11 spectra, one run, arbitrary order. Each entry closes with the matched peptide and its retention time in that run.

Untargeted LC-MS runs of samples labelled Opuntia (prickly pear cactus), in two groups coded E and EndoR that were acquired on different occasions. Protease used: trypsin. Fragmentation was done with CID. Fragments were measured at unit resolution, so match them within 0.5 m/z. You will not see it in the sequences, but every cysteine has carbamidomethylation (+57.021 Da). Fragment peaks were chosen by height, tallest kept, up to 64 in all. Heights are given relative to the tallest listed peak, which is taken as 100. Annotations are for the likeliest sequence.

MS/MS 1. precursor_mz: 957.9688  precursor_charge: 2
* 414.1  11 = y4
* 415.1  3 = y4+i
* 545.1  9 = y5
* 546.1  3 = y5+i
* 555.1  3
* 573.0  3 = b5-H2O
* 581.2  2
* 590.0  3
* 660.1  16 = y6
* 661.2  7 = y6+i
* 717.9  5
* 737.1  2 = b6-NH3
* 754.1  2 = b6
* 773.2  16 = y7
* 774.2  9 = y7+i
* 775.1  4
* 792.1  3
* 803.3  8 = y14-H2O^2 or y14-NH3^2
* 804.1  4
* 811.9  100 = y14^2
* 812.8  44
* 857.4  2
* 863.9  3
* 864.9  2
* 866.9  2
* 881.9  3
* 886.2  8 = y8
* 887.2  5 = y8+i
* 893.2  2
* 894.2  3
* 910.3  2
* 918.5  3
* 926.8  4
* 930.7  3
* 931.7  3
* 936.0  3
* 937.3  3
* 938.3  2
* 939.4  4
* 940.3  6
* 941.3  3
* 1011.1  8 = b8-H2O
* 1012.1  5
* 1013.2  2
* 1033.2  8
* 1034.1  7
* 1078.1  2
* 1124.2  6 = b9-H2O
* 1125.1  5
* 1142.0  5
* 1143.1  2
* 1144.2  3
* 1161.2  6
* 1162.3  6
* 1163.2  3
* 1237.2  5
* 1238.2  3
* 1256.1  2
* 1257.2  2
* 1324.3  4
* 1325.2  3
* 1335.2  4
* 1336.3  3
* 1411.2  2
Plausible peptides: {"EYPNSYQFIIDMPGLK": "high"}
Recorded at 77.2 min

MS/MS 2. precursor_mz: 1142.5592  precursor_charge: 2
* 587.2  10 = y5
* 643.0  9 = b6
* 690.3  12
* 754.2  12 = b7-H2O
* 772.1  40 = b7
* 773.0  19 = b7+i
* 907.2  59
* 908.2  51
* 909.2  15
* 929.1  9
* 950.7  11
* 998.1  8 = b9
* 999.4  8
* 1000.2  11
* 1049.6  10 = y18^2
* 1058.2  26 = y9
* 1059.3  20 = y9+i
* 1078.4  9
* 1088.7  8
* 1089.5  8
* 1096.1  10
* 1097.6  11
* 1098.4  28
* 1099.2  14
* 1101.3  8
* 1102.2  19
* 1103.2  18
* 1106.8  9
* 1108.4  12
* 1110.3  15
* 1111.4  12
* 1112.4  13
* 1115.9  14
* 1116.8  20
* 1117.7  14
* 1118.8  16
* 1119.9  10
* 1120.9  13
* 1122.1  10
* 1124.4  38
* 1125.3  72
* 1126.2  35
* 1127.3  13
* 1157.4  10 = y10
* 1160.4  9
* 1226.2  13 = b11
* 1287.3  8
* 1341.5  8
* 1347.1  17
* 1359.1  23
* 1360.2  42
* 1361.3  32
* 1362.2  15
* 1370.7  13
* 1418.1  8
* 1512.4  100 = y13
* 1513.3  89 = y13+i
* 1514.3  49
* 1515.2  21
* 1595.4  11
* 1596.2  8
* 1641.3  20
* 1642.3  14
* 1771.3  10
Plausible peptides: {"GEVVEEEPEEVNEEVVEVLK": "high"}
Recorded at 68.6 min

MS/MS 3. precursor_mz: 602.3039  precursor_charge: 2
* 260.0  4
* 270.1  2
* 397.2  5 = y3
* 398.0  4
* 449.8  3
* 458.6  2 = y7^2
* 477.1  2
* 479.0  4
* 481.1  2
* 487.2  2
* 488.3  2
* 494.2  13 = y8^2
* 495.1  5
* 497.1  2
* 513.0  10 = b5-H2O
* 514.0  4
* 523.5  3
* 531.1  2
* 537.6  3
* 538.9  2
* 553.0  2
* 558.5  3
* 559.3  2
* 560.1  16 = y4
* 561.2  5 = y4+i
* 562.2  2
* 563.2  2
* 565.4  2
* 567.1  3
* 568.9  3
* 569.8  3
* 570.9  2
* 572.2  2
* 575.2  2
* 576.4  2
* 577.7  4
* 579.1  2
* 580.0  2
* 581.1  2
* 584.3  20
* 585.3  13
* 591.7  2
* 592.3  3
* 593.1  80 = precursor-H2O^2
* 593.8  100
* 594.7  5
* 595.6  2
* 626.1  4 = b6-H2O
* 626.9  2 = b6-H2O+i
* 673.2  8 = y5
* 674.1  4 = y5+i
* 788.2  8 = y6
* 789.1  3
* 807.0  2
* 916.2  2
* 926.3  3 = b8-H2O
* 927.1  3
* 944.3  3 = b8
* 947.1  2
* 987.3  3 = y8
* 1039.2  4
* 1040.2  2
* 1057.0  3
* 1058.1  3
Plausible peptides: {"ESAQDIYHIK": "high"}
Recorded at 30.5 min

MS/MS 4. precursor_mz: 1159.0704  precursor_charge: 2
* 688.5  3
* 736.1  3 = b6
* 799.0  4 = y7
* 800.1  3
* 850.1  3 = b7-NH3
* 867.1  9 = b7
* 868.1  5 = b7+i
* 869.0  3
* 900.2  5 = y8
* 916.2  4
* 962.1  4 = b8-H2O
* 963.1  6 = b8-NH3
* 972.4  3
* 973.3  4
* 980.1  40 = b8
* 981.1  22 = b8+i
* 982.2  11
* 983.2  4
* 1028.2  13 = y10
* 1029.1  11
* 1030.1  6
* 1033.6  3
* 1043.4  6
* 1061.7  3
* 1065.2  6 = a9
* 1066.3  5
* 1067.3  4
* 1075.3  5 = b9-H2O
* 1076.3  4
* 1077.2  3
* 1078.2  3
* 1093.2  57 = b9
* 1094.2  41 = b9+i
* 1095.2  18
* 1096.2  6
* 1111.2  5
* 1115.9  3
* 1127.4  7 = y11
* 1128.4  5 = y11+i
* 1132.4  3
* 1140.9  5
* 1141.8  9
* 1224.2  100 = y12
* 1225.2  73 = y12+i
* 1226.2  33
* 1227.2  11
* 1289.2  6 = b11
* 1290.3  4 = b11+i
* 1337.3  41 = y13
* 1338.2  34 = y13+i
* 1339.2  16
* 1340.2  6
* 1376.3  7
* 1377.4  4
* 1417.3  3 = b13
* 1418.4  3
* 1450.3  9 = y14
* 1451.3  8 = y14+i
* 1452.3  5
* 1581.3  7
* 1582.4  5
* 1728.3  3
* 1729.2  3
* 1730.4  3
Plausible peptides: {"LAM(ox)QEFMILPVGATSFSEAMK": "fairly high", "LAMQEFM(ox)ILPVGATSFSEAMK": "very low"}
These differ only in where the modification sits.
Recorded at 80.7 min

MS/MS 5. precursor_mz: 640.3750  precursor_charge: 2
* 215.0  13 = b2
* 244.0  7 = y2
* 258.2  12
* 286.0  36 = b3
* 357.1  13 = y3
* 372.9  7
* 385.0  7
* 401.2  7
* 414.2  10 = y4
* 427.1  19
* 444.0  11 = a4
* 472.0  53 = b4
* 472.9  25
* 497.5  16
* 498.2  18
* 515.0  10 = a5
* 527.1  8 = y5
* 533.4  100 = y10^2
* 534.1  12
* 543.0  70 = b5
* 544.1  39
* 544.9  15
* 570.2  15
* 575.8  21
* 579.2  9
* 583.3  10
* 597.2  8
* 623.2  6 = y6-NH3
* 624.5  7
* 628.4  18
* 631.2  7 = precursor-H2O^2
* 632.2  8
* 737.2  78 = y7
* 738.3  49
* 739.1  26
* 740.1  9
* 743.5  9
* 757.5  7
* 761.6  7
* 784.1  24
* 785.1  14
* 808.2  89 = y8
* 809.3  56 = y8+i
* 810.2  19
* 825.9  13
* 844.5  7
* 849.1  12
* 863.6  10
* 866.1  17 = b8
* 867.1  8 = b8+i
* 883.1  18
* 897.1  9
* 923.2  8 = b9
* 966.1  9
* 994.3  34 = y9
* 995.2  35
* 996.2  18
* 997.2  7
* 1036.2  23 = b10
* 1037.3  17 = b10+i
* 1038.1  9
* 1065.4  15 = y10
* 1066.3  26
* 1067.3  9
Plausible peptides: {"DVAWAPILGLPK": "high"}
Recorded at 76.9 min

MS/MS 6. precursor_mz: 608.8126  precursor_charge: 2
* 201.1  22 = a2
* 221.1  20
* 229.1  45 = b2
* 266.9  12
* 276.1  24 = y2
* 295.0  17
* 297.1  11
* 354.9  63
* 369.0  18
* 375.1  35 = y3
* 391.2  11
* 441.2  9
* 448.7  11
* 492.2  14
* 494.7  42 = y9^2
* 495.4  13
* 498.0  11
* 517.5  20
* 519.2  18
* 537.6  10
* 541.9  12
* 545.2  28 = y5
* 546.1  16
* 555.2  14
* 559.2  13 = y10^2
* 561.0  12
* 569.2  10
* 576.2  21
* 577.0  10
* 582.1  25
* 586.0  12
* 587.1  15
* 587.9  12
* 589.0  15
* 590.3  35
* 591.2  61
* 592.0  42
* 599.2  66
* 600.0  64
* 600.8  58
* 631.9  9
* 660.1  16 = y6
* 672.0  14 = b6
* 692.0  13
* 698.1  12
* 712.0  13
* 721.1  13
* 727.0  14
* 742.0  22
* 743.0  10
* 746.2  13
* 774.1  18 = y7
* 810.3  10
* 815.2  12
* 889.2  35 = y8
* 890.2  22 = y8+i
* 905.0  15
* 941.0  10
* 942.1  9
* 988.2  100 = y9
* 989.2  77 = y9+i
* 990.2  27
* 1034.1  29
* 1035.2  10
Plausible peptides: {"VEVDNDGLVTR": "high"}
Recorded at 33.5 min

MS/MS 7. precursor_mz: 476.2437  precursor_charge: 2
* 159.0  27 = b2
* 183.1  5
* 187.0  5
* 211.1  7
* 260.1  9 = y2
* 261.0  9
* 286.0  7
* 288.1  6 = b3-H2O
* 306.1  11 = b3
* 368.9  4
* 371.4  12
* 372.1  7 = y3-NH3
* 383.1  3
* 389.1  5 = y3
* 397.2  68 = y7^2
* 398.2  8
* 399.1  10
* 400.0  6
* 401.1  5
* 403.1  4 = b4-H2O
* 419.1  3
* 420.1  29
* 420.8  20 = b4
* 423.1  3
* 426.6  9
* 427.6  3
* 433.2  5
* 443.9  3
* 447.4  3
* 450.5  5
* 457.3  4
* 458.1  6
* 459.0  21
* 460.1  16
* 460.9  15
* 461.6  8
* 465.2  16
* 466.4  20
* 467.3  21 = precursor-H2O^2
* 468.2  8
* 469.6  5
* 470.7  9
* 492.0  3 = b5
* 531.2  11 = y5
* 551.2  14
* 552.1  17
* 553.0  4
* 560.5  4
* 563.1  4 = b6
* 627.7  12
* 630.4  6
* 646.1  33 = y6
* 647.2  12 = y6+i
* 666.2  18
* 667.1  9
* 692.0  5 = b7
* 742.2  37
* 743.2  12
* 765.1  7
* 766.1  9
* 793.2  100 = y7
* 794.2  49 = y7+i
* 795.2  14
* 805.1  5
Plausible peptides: {"SAFDAAELK": "high"}
Recorded at 36.4 min

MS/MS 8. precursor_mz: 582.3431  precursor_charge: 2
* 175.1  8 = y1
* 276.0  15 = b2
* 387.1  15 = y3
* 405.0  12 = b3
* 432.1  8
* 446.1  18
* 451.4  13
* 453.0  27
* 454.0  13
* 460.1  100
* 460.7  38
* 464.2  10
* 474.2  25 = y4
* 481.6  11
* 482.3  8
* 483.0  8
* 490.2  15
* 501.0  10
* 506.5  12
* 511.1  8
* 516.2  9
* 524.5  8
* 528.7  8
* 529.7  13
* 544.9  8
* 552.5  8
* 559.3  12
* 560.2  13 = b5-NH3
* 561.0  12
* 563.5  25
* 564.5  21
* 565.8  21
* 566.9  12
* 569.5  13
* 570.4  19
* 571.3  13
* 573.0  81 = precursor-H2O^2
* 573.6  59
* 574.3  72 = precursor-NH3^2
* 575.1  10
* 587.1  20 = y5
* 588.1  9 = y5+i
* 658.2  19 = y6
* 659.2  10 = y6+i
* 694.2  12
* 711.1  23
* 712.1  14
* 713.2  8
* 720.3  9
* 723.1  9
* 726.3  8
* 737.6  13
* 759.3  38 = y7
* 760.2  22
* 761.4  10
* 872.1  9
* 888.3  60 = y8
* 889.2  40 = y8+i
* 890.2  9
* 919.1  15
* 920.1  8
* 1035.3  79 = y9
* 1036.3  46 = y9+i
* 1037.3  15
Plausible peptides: {"KFETALSVLR": "high"}
Recorded at 44.2 min

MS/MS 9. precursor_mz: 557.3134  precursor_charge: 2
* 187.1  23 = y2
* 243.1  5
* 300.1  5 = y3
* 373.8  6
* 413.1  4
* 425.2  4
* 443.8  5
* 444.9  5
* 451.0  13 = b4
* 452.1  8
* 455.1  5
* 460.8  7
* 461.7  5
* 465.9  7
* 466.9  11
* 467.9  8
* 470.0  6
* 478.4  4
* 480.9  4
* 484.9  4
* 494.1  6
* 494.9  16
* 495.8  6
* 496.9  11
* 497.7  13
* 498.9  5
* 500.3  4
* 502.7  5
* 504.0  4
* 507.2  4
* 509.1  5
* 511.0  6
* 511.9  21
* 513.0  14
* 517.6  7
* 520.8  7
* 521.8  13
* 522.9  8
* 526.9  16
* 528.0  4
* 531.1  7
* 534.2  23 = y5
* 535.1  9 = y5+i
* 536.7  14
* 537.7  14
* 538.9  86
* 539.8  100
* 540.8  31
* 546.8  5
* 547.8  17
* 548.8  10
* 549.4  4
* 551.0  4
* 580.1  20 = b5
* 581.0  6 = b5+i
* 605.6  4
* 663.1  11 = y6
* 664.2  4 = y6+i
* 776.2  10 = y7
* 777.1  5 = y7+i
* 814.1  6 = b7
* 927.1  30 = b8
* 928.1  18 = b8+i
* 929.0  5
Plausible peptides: {"(pyro)-QLILESFLPA": "high"}
Recorded at 116.2 min

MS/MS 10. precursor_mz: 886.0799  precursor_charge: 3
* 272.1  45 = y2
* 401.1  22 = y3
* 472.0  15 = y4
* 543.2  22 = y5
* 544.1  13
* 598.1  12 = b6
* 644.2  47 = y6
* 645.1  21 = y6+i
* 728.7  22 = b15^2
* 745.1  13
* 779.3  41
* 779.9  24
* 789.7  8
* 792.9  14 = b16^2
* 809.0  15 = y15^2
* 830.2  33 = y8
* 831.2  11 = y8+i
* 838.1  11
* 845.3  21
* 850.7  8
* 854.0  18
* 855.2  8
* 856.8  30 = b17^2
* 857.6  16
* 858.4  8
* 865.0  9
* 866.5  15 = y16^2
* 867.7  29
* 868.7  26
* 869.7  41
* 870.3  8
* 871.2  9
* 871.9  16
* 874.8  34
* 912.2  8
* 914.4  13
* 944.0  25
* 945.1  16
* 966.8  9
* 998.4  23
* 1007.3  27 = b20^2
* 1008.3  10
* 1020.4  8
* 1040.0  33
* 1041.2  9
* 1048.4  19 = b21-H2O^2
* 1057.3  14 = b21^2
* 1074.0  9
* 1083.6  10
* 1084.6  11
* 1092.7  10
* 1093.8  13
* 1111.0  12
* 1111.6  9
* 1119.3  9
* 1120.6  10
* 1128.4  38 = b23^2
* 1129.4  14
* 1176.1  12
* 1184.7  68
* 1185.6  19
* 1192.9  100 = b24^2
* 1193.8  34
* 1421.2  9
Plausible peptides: {"KPAAETGAQADQSSNQQNGETAAEPR": "high"}
Recorded at 21.4 min

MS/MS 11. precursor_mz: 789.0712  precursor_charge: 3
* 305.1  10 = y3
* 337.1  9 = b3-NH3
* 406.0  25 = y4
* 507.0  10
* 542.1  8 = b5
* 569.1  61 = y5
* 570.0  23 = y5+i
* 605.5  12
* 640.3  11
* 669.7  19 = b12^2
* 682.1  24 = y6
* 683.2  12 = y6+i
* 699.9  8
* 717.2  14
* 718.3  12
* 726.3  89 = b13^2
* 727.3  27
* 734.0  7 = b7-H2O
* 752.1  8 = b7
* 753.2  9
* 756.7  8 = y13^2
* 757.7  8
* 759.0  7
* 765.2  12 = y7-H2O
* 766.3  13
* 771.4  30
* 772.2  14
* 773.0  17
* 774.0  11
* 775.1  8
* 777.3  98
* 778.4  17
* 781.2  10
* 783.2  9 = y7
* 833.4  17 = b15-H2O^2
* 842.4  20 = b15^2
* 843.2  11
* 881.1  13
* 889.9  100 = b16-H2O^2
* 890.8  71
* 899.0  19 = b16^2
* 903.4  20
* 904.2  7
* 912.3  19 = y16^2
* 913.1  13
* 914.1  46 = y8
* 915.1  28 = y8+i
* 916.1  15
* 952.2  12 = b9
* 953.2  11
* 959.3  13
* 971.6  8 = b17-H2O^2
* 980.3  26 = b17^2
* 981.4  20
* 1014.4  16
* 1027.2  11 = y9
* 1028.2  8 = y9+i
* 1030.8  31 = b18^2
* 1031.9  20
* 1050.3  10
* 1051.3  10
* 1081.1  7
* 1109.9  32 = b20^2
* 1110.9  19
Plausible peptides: {"QPQSTPLTVEEQIMTIYTGTK": "high"}
Recorded at 80.7 min